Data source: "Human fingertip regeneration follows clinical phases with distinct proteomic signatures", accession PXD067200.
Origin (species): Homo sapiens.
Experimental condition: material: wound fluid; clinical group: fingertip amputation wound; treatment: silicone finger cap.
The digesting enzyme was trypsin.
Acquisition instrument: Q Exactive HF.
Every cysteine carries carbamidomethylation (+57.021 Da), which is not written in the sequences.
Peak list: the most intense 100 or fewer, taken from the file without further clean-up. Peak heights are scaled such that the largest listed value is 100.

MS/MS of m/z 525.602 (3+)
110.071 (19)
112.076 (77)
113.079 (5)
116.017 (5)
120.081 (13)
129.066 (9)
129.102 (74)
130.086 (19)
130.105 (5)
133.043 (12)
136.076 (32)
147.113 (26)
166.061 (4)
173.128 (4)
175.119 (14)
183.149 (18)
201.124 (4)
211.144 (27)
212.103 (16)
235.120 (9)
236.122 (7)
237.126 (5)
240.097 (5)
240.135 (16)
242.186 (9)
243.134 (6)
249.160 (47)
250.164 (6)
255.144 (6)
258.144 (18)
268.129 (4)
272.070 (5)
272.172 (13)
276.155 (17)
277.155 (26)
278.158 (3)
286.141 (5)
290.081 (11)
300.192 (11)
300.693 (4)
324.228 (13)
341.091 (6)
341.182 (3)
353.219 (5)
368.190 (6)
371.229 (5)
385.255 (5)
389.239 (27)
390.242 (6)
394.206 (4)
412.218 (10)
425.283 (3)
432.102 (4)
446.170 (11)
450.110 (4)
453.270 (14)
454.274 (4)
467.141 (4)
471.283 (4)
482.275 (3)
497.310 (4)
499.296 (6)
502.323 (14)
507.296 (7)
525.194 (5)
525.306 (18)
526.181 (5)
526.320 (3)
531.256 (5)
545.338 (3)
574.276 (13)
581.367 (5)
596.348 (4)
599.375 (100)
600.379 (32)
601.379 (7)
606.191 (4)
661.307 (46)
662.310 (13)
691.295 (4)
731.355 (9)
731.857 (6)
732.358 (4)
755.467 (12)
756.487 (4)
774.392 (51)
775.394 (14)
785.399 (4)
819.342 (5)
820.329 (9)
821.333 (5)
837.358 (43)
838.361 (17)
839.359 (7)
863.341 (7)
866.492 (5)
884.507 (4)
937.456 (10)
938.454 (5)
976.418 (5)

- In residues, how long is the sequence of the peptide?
  Residues: 12.

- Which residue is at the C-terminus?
  Lysine (K)

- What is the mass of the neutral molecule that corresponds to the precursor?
  1573.784 Da, i.e. (m/z − 1.00728) × 3.

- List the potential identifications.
  #1 LKECCEK[+27.9949]PLLEK (90%)

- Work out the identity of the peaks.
  147.113: y1 +K, 276.155: y2 +E, 389.239: y3 +L, 502.323: y4 +L, 599.375: y5 +P, 300.192: y5^2, 755.467: y6 +K[+27.9949], 884.507: y7 +E, 731.355: y11^2, 242.186: b2 +LK, 371.229: b3 +E, 531.256: b4 +C, 691.295: b5 +C, 820.329: b6 +E, 976.418: b7 +K[+27.9949], 129.102: y1-H2O, 130.086: y1-NH3, 258.144: y2-H2O, 581.367: y5-H2O, 866.492: y7-H2O, 353.219: b3-H2O, 324.228: PLL internal, 432.102: ECC-H2O internal, 446.170: CEK[+27.9949] internal, 450.110: ECC internal, 453.270: PLLE internal, 133.043: immonium C(cam), 130.105: y1-H2O M+1, 300.693: y5^2 M+1, 390.242: y3 M+1, 454.274: PLLE internal M+1, 600.379: y5 M+1, 601.379: y5 M+2, 731.857: y11^2 M+1, 732.358: y11^2 M+2, 821.333: b6 M+1

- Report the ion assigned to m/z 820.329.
  That's b6 at m/z 820.329, in other words the first 6 residues (LKECCE), charge 1+.